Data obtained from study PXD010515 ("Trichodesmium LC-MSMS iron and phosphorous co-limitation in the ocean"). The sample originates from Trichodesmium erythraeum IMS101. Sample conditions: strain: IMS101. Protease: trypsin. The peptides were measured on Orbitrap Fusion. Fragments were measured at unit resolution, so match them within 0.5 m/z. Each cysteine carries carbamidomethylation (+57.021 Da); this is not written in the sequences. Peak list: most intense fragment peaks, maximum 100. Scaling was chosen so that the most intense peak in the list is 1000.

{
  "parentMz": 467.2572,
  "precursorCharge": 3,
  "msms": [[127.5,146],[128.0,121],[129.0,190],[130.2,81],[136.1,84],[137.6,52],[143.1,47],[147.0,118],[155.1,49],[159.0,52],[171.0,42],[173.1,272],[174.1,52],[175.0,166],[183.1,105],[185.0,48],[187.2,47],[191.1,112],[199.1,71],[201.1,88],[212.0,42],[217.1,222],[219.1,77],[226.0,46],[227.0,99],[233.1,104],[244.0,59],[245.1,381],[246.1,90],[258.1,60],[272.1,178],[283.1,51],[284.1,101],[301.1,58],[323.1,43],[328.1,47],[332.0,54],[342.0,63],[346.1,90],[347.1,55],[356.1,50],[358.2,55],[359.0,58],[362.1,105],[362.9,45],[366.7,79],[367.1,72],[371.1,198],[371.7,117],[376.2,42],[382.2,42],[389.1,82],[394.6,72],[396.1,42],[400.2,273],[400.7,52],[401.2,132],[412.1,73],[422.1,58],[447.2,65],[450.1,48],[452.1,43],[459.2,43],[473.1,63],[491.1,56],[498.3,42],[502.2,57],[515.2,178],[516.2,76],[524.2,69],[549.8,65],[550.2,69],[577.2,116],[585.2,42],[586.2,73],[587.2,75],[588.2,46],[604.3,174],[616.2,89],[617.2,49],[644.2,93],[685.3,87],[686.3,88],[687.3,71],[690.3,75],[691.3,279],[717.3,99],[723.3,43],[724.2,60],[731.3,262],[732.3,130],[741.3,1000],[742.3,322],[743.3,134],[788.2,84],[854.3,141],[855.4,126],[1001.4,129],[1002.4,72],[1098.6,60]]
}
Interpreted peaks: 175.0 = y1 +R, 272.1 = y2 +P, 400.2 = y3 +K, 515.2 = y4 +D, 644.2 = y5 +E, 741.3 = y6 +P, 371.7 = y6 2+, 854.3 = y7 +L, 1001.4 = y8 +F, 1098.6 = y9 +P, 549.8 = y9 2+, 201.1 = b2 +VT, 723.3 = y6-H2O, 362.1 = y6-H2O 2+, 183.1 = b2-H2O, 284.1 = b3-H2O, 604.3 = b11-H2O 2+, 173.1 = a2, 516.2 = y4 iso1, 742.3 = y6 iso1, 1002.4 = y8 iso1
Likeliest peptide: VTTPFLPEDKPR
Estimated confidence: very high
Modified residues: none; Formula: C64H102N16O19; Share of listed intensity explained: 36%; Backbone bonds with an ion: 10 of 11; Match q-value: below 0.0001; Protein's organism: Trichodesmium erythraeum; Neutral mass: 1398.750 Da